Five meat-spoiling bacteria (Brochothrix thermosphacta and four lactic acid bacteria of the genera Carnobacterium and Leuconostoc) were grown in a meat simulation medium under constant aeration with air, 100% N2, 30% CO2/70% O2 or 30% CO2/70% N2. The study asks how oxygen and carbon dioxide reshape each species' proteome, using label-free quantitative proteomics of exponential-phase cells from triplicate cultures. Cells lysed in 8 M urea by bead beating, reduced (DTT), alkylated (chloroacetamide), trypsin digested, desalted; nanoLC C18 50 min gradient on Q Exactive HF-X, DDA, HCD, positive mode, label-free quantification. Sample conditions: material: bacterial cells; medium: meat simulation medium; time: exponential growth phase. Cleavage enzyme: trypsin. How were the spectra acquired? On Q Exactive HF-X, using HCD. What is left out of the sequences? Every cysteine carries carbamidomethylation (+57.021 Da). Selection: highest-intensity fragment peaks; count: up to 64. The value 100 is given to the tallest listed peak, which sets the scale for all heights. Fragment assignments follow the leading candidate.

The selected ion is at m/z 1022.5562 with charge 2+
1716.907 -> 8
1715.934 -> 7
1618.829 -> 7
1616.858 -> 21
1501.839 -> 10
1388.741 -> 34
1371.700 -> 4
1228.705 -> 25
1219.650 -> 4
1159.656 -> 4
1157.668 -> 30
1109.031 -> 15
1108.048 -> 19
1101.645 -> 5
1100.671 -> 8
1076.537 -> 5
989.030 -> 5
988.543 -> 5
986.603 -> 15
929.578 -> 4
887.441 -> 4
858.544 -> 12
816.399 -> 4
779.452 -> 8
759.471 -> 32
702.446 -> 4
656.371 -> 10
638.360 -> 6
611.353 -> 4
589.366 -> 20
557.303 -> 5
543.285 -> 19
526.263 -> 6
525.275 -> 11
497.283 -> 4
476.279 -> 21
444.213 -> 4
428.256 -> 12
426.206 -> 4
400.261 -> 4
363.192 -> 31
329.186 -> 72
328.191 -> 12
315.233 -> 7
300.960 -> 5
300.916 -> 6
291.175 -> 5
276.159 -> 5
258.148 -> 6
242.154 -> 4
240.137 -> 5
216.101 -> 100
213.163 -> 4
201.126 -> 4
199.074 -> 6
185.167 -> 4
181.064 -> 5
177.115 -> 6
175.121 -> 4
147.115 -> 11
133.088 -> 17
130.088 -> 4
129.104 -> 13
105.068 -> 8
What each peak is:
* 129.104 = y1-18
* 130.088 = y1-17
* 147.115 = y1
* 185.167 = int. IV-28
* 199.074 = b2-17
* 201.126 = int. LS
* 213.163 = int. IV
* 216.101 = b2
* 242.154 = int. QI
* 258.148 = y2-18
* 276.159 = y2
* 328.191 = int. IVD
* 329.186 = b3
* 363.192 = y3
* 400.261 = a4
* 428.256 = b4
* 476.279 = y4
* 525.275 = b5-18
* 526.263 = b5-17
* 543.285 = b5
* 589.366 = y5
* 638.360 = b6-18
* 656.371 = b6
* 702.446 = y6
* 759.471 = y7
* 816.399 = b7
* 858.544 = y8
* 887.441 = b8
* 929.578 = y9
* 986.603 = y10
* 1157.668 = y12
* 1228.705 = y13
* 1388.741 = y14
* 1616.858 = y16
* 1715.934 = y17
Proposed peptide: SQIVDLCAGNGAVGLLLSEK, 99%
PTMs: only the fixed ones; Precursor mass error: +15.1 ppm; Intensity explained: 75%; Cleavages seen: 17 of 19